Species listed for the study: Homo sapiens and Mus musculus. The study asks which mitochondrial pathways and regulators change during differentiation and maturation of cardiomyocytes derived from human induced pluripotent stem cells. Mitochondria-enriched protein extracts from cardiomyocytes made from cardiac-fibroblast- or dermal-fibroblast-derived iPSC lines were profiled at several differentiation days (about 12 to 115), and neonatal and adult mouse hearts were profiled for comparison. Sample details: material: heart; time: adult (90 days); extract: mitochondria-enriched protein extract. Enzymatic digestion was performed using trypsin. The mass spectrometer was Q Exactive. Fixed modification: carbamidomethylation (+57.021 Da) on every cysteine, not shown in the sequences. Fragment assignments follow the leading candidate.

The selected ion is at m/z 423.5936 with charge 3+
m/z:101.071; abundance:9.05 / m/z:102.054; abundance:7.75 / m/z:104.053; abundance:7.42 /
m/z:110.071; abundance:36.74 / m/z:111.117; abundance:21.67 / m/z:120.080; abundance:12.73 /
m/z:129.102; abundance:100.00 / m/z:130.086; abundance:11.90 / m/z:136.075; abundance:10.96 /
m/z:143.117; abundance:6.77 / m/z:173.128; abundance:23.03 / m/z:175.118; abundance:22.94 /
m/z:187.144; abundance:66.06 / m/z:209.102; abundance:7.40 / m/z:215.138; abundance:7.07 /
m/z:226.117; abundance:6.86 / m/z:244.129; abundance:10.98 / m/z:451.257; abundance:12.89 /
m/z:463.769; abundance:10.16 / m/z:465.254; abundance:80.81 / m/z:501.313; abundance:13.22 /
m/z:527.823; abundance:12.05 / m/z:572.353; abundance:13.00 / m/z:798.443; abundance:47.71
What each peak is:
m/z 102.054: imm. E
m/z 175.118: y1
m/z 187.144: a2
m/z 215.138: b2
m/z 463.769: y9 2+
m/z 501.313: y5
m/z 527.823: y10 2+
m/z 572.353: y6
m/z 798.443: y8
Rank 1: TLKKPEAGGVIR, 99%
Mods: none
Elemental formula: C56H101N17O16
Theoretical neutral mass: 1267.7612 Da
Precursor error: -1.8 ppm
Bonds covered: 6 of 11
Precursor neutral mass: 1267.759 Da